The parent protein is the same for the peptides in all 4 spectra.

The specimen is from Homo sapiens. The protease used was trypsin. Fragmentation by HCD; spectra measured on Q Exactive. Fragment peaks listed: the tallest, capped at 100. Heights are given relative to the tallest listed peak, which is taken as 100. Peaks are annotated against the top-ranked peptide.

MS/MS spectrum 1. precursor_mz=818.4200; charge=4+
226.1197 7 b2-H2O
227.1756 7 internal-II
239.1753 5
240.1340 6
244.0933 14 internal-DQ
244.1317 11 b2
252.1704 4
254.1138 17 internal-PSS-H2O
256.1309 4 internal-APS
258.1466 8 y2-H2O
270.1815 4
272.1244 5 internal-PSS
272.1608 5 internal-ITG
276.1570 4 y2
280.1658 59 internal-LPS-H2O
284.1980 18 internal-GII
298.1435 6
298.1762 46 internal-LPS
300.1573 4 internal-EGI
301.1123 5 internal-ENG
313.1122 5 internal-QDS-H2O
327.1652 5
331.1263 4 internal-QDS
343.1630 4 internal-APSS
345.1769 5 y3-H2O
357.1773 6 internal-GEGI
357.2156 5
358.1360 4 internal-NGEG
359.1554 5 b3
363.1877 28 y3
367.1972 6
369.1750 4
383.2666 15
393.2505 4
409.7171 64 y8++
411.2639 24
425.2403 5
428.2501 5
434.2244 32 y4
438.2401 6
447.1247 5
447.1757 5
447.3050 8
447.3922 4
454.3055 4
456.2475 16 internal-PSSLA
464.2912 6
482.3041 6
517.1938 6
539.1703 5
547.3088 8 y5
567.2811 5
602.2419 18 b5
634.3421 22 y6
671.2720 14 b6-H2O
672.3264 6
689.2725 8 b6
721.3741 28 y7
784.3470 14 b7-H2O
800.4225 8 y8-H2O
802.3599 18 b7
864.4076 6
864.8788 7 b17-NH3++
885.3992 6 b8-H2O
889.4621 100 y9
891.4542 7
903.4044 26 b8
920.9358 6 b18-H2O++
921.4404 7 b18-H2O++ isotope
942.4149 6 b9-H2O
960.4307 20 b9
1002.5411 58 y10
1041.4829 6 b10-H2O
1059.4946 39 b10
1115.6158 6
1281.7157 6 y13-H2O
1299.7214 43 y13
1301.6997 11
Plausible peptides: {"DKDQDSITGVSENGEGIILPSIIAPSSLASEK": "99%"}

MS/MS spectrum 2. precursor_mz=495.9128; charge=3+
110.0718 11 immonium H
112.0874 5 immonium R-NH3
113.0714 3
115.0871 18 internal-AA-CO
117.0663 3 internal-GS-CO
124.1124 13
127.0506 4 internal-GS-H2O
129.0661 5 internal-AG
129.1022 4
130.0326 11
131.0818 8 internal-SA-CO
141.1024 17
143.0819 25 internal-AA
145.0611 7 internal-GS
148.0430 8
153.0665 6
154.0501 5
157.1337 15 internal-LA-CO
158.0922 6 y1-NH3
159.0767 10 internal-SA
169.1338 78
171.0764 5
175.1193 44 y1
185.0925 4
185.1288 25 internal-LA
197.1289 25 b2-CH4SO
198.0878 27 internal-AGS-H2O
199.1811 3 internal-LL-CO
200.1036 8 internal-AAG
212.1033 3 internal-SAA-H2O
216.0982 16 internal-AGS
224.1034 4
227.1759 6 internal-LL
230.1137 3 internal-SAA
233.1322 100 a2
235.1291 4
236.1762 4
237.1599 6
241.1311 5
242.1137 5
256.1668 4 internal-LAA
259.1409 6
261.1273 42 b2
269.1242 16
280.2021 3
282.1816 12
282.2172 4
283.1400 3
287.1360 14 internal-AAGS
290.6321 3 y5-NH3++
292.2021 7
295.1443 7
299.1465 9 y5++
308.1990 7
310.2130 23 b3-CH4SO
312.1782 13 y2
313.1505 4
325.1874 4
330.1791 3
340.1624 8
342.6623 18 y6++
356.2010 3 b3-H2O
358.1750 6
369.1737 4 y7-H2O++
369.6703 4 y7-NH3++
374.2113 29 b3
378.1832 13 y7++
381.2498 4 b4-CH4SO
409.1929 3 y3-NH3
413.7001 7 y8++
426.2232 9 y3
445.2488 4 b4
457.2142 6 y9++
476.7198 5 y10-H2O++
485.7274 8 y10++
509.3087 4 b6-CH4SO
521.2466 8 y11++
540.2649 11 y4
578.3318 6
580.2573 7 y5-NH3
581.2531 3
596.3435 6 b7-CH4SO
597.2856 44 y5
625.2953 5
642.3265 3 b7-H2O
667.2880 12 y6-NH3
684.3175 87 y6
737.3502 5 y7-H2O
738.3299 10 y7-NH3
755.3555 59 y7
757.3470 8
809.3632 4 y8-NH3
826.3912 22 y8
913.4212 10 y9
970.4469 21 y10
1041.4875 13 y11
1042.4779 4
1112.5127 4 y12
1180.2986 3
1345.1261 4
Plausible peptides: {"M(ox)LLAAGSAASGNNHR": "99%"}

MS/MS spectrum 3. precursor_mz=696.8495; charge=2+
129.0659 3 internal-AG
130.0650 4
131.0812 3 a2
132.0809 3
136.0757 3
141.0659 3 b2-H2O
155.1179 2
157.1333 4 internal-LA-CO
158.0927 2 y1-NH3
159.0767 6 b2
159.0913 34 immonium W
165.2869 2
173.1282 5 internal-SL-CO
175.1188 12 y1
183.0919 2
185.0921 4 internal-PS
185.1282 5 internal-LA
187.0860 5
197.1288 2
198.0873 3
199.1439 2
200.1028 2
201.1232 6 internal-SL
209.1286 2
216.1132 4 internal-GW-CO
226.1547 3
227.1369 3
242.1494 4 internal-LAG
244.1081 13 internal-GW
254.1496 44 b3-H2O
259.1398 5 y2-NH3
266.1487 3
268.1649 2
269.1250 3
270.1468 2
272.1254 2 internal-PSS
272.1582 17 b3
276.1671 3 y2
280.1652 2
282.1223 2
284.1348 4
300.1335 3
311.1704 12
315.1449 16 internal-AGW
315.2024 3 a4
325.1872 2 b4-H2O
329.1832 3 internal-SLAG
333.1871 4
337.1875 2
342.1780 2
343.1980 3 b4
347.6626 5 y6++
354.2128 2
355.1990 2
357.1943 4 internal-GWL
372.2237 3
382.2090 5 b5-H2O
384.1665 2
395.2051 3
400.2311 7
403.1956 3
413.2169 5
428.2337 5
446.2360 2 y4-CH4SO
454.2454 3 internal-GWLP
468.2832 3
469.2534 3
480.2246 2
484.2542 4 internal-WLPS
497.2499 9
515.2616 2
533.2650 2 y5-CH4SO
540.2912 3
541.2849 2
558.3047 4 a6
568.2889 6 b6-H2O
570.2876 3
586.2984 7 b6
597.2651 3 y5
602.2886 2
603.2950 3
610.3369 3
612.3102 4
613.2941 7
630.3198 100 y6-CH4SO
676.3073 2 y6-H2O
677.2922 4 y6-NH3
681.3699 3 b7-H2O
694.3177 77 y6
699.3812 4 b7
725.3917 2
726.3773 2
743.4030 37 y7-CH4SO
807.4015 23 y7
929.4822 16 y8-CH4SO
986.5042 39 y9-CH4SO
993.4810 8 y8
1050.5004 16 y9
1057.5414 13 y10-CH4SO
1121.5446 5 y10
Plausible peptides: {"ASLAGWLPSSM(ox)TR": "99%"}

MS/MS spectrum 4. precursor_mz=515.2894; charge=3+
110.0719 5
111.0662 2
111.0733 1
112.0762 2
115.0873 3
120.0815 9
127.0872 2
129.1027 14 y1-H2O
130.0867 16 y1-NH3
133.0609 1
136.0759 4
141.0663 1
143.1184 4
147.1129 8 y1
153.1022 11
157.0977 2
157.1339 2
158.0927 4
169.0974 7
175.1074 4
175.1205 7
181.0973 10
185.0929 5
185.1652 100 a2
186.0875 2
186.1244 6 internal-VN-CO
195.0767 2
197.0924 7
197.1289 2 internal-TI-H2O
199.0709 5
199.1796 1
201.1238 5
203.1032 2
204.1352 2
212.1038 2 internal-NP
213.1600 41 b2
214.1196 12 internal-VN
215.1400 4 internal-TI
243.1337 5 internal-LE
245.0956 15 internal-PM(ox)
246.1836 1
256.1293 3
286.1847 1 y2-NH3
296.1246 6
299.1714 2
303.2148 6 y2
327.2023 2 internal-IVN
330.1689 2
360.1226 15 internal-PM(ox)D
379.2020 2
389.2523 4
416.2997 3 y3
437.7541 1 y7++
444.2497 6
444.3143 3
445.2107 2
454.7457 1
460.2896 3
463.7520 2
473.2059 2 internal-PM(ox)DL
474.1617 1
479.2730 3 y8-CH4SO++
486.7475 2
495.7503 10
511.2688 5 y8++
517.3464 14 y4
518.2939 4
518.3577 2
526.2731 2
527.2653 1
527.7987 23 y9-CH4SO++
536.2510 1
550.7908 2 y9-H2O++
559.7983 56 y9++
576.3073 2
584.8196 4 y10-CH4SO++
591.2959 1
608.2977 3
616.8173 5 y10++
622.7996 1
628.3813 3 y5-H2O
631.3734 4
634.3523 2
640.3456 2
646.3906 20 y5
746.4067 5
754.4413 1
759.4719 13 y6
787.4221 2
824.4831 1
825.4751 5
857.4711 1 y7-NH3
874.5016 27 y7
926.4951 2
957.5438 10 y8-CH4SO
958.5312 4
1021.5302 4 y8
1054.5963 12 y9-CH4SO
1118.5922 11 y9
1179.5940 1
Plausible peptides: {"VIVNPM(ox)DLETIRK": "99%"}

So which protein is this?
Transcription initiation factor TFIID subunit 1 (TAF1, P21675).